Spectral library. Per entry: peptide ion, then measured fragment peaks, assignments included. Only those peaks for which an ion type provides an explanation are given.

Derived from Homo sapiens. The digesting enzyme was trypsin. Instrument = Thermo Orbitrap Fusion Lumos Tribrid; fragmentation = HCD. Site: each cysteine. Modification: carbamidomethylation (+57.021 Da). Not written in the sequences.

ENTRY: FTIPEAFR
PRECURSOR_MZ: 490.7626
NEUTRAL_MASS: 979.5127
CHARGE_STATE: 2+
mz,Abundance,Annotation
84.04,5,Imm-E-H2O
86.10,100,Imm-L/I
102.05,2,Imm-E
120.08,47,Imm-F
158.09,5,y1-NH3
175.12,21,y1
199.11,5,int PE-CO
221.13,28,a2
227.10,11,int PE
231.11,33,b2-H2O
249.12,17,b2
298.14,14,int PEA
305.16,3,y2-NH3
310.16,19,y5²⁺
376.20,5,y3-NH3
393.22,23,y3
505.23,7,y4-NH3
522.27,14,y4
602.29,5,y5-NH3
619.32,81,y5
732.40,10,y6
833.45,4,y7
$$$$
Confidence in the match: secure, 99%

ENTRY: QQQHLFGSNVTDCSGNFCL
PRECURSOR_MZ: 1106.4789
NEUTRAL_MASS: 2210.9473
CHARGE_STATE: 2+
mz,Abundance,Annotation
110.07,24,Imm-H
120.08,49,Imm-F
133.04,40,Imm-C(cam)
239.11,15,b2-H2O
240.10,13,b2-NH3
248.07,16,int CS
251.15,10,int HL
257.12,13,b2
259.10,13,int GSN
262.12,8,int NF
274.12,33,y2-H2O
276.06,14,int DC
292.13,73,y2
308.11,35,int FC
319.14,22,int GNF
367.17,20,b3-H2O
368.16,8,b3-NH3
379.21,12,int QHL
385.18,13,b3
406.17,22,int FGSN
419.13,16,int CSGN
439.20,9,y3
504.23,35,b4-H2O
505.22,100,b4-NH3
511.74,9,b9-H2O²⁺
512.24,9,b9-NH3²⁺
522.24,24,b4
607.33,18,a5
617.31,27,b5-H2O
618.30,79,b5-NH3
635.32,35,b5
764.38,13,b6-H2O
765.37,51,b6-NH3
782.39,19,b6
821.40,9,b7-H2O
822.39,18,b7-NH3
908.43,10,b8-H2O
909.42,14,b8-NH3
1022.47,17,b9-H2O
1023.46,46,b9-NH3
1040.49,14,b9
1121.55,9,b10-H2O
1122.53,27,b10-NH3
1139.55,9,b10
1338.60,17,b12-NH3
$$$$
Confidence in the match: secure, 99%

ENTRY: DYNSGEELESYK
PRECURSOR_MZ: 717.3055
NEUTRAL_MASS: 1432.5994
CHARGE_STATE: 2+
mz,Abundance,Annotation
102.05,4,Imm-E
129.10,8,y1-H2O
130.09,6,y1-NH3
136.08,32,Imm-Y
147.11,11,y1
174.09,4,int NS-CO
202.08,7,int NS
215.14,4,int EL-CO
243.13,5,int EL
251.10,100,a2
259.09,5,int EE
261.09,4,b2-H2O
279.10,10,b2
310.17,9,y2
316.11,4,int GEE
393.14,4,b3
397.21,25,y3
508.24,6,y4-H2O
526.25,14,y4
639.34,11,y5
768.38,8,y6
954.44,10,y8
1041.47,10,y9
1138.49,6,y10-NH3
1155.51,8,y10
$$$$
Confidence in the match: secure, 99%

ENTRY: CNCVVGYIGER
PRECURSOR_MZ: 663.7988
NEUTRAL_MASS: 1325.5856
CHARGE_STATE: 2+
mz,Abundance,Annotation
133.04,48,a1
136.08,69,Imm-Y
158.09,7,y1-NH3
175.12,32,y1
187.07,4,int GE
232.11,26,int CV-CO
247.09,5,a2
257.07,6,b2-H2O
258.05,23,b2-NH3
260.11,10,int CV
275.08,51,b2
320.16,8,int VGY
344.15,15,y3-NH3
361.18,17,y3
407.12,7,a3
418.08,18,b3-NH3
435.11,43,b3
457.24,9,y4-NH3
474.27,13,y4
637.33,10,y5
694.35,100,y6
793.42,97,y7
892.49,38,y8
1052.52,24,y9
$$$$
Confidence in the match: secure, 99%

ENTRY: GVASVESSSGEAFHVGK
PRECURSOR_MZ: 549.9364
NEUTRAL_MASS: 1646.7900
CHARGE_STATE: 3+
mz,Abundance,Annotation
102.05,5,Imm-E
110.07,11,Imm-H
120.08,14,Imm-F
129.10,100,a2
130.09,5,y1-NH3
147.11,6,y1
157.10,29,b2
159.08,7,int AS
187.11,10,y2-NH3
201.12,4,int VE-CO
204.13,15,y2
228.13,7,b3
229.12,10,int VE
237.13,8,int HV
303.20,10,y3
440.26,17,y4
466.24,8,y9²⁺
587.33,11,y5
608.79,7,y12-H2O²⁺
658.37,17,y6
844.43,16,y8
931.47,16,y9
1018.50,11,y10
1105.53,14,y11
1234.56,7,y12
$$$$
Confidence in the match: secure, 99%

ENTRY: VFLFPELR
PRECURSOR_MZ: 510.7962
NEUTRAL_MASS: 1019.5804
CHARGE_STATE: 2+
mz,Abundance,Annotation
86.10,39,Imm-L/I
120.08,100,Imm-F
175.12,25,y1
219.15,90,a2
227.10,16,int PE
233.16,20,int FL-CO
247.14,71,b2
257.65,9,y4²⁺
261.16,7,int FL
271.18,8,y2-NH3
288.20,33,y2
360.23,9,b3
417.25,8,y3
497.27,21,y4-NH3
514.30,72,y4
661.37,43,y5
774.45,54,y6
$$$$
Confidence in the match: secure, 99%